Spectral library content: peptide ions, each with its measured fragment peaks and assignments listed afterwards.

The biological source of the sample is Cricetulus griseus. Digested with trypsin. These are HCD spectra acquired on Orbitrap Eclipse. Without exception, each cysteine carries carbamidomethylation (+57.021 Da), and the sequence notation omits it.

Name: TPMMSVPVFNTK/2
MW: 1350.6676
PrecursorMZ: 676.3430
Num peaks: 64
120.08 88 imm(F)
129.10 100 y(1)-H2O
136.08 102
147.11 127 y(1)
169.10 106
169.13 117
171.11 180 a(2)
187.14 643
197.13 123
199.11 121 b(2)
215.14 340
229.10 92
243.11 85
244.17 244
248.16 89 y(2)
298.18 154
299.17 200
310.21 85
315.20 117
316.19 146
323.17 95
330.15 133 b(3)
337.19 134
346.19 258
355.20 76
362.20 80 y(3)
365.22 96
375.73 210
395.73 98
408.23 102
411.26 89
426.24 189
436.22 88
436.26 140
478.30 77
507.29 250
509.27 114 y(4)
594.33 405
625.82 139 y(11)²⁺
629.28 96 b(6)-H2O
648.34 87
653.40 160
705.39 674 y(6)
707.38 86
708.38 105
750.45 999
790.45 380
804.46 124 y(7)
822.40 168
823.41 300
861.49 93
891.49 351 y(8)
903.53 184
921.47 169
922.48 413
939.46 234
992.55 164
1022.54 257 y(9)
1034.56 99
1035.56 199
1052.54 116
1123.59 101
1136.61 358
1153.58 178 y(10)
Match probability: 99%

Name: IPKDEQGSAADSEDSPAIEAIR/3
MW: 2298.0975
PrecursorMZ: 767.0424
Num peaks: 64
175.12 177 y(1)
181.62 61
183.15 77 a(2)
187.11 80
217.08 56 int(SE)
226.12 129
244.17 197
258.11 345 int(EQ)
288.20 86 y(2)
329.18 126
332.11 54 int(DSE)
359.24 99 y(3)
385.23 399 y(7)²⁺
411.22 65 int(PAIE)
428.75 68 y(8)²⁺
454.19 84
454.30 121
488.28 245 y(4)
496.31 64
500.72 54
524.31 119
525.34 164
546.29 53
556.76 141 b(11)²⁺
601.37 211 y(5)
610.29 53
665.77 54
672.40 202 y(6)
675.33 103
709.29 53
710.30 94
711.37 83 b(6)
722.31 109 b(14)²⁺
750.31 74
758.83 71
759.31 109
769.45 999 y(7)
773.36 87
804.37 174
855.42 67 b(8)
856.49 400 y(8)
884.41 68
888.38 62
915.40 69
926.45 113 b(9)
933.41 359
971.51 531 y(9)
997.49 110 b(10)
999.43 66
1016.51 55
1064.45 314
1093.50 56 y(21)²⁺
1100.56 161 y(10)
1108.47 67
1112.52 126 b(11)
1161.47 93
1178.50 610
1187.59 142 y(11)
1277.56 77
1302.61 106 y(12)
1309.54 389
1392.59 80
1530.65 62 b(15)
1531.65 75 b(15) isotope
Match probability: 99%

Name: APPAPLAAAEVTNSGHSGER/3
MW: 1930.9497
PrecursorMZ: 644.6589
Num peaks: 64
169.10 454 b(2)
175.12 112 y(1)
183.15 87 int(PL-CO)
201.03 67
201.09 60 int(AE)
201.12 123 int(VT)
211.14 104 int(PL)
218.06 188
262.14 111
266.15 280 b(3)
282.18 162 int(APL)
301.13 316
309.19 78 a(4)
337.19 223 b(4)
353.22 115 int(APLA)
372.19 66
373.17 75
379.24 85 int(PAPL)
390.20 182
402.18 85
424.26 87 int(PLAAA)
448.22 100 y(4)
450.27 119 int(PAPLA)
489.27 175
513.21 150
521.31 96 int(PAPLAA)
531.22 336
532.60 147
553.30 87 int(PLAAAE)
574.23 59
585.28 71 y(5)
598.30 77
602.35 113
615.31 102
616.31 183
620.98 689 y(19)³⁺
626.30 195
642.30 108 y(6)
657.81 90 y(13)²⁺
693.33 165 y(14)²⁺
716.40 357
729.33 146 y(7)
754.46 110
755.46 164
784.33 62
789.39 75 y(16)-H2O²⁺
789.88 140 y(16)-NH3²⁺
798.39 999 y(16)²⁺
818.44 81
829.48 167
833.91 147 y(17)²⁺
843.37 195 y(8)
873.42 85
873.93 101 y(18)-NH3²⁺
882.44 869 y(18)²⁺
943.52 281
944.42 423 y(9)
1043.49 244 y(10)
1061.49 136
1072.56 357
1172.53 268 y(11)
1243.57 297 y(12)
1314.60 256 y(13)
1385.64 163 y(14)
Match probability: 99%

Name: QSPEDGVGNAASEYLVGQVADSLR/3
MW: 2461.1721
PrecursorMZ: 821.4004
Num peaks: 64
175.12 120 y(1)
181.62 45
186.09 47 int(NA)
199.07 41 b(2)-NH3
212.10 36
216.10 46 b(2)
227.10 36 int(PE)
277.16 32 int(YL)
285.16 52 a(3)
288.20 33 y(2)
309.16 48
327.17 101
342.13 44 int(PED)
348.19 45
375.24 130 y(3)
380.15 42 int(SEY)
398.20 119
469.20 43
472.76 32 y(9)²⁺
478.21 115
490.26 135 y(4)
511.29 83
513.73 90
561.30 303 y(5)
604.25 38
612.76 89
656.34 39
658.36 60
660.37 227 y(6)
674.35 113
690.33 32
695.30 60 b(7)-H2O
696.29 43 b(7)-NH3
703.30 62
708.34 60
713.31 104 b(7)
723.37 50
776.40 47
788.43 145 y(7)
793.43 99
803.41 66
804.39 40
828.42 54 y(8)-NH3
845.45 999 y(8)
884.38 43 b(9)
938.39 43 b(10)-NH3
944.52 503 y(9)
945.95 54
955.41 46 b(10)
961.95 33
1008.44 36 b(11)-H2O
1009.43 58 b(11)-NH3
1026.45 75 b(11)
1057.60 141 y(10)
1067.51 45
1197.62 42
1220.67 99 y(11)
1224.51 71 b(13)-H2O
1242.52 248 b(13)
1387.58 45 b(14)-H2O
1388.67 33
1405.59 115 b(14)
1436.73 46 y(13)
1518.67 48 b(15)
Match probability: 99%

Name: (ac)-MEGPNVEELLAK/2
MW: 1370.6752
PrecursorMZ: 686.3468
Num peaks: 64
127.09 70
129.10 98 y(1)-H2O
146.06 358 a(1)
147.11 191 y(1)
174.06 466 b(1)
175.12 72
187.07 123 int(EG)
201.12 275 y(2)-NH3
212.10 188 int(PN)
218.15 372 y(2)
229.12 179
269.12 82 int(GPN)
272.17 134
286.14 83
303.10 330 b(2)
311.17 73 int(PNV)
331.23 213 y(3)
335.14 82
340.20 77
344.15 553
352.16 69
360.12 166 b(3)
368.19 71 int(GPNV)
380.16 175
381.14 99
403.21 71
415.22 70
434.20 97
443.21 183
444.32 167 y(4)
451.23 92
479.23 258
490.24 153
498.28 125 y(9)-NH3²⁺
506.79 909 y(9)²⁺
514.25 297
526.79 95 y(10)-NH3²⁺
535.30 211 y(10)²⁺
547.27 637
573.36 237 y(5)
613.32 245
646.33 494
670.29 172 b(6)
677.34 100 parent-H2O²⁺
682.34 72 int(PNVEEL)
684.39 103 y(6)-H2O
702.40 999 y(6)
712.39 67
726.40 117
759.42 635
793.38 101
801.47 384 y(7)
858.49 478
892.45 84
915.52 288 y(8)
926.48 73
929.52 643
1012.57 634 y(9)
1028.59 103
1069.59 674 y(10)
1143.62 128
1180.62 110 y(11)-H2O
1181.61 111 y(11)-NH3
1198.63 197 y(11)
Match probability: 99%

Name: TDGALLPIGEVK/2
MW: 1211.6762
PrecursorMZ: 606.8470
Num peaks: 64
120.08 37
129.07 39 int(GA)
129.10 44 y(1)-H2O
136.08 30
147.11 41 y(1)
171.08 80
171.11 26 int(IG)
173.06 28 int(DG)
175.12 26
189.09 113 a(2)
199.18 84 int(LL-CO)
211.14 27 int(LP)
215.14 27
217.08 210 b(2)
227.18 29 int(LL)
233.17 27
242.15 90 int(GAL)
244.09 83 int(DGA)
246.18 46 y(2)
256.09 34 b(3)-H2O
263.14 51
274.10 288 b(3)
299.14 86
303.21 26
317.15 92 a(4)
327.13 97 b(4)-H2O
345.14 197 b(4)
355.24 22 int(GALL)
357.18 52 int(DGAL)
397.21 98 int(PIGE)
412.22 35
413.20 45
430.23 70 a(5)
432.25 101 y(4)
440.22 129 b(5)-H2O
458.23 135 b(5)
487.26 35
496.28 75 int(PIGEV)
510.29 26
525.30 23
526.29 29
540.26 22
543.32 42 a(6)
545.33 26 y(5)
553.30 72 b(6)-H2O
571.31 38 b(6)
586.33 34
609.36 30
624.37 26 y(6)-H2O
629.25 77
642.38 999 y(6)
674.38 66
699.42 31
728.32 48
755.47 479 y(7)
795.92 26
823.45 27
868.55 340 y(8)
914.40 34
927.53 38
939.59 58 y(9)
996.61 299 y(10)
1100.46 33
1111.64 38 y(11)
Match probability: 99%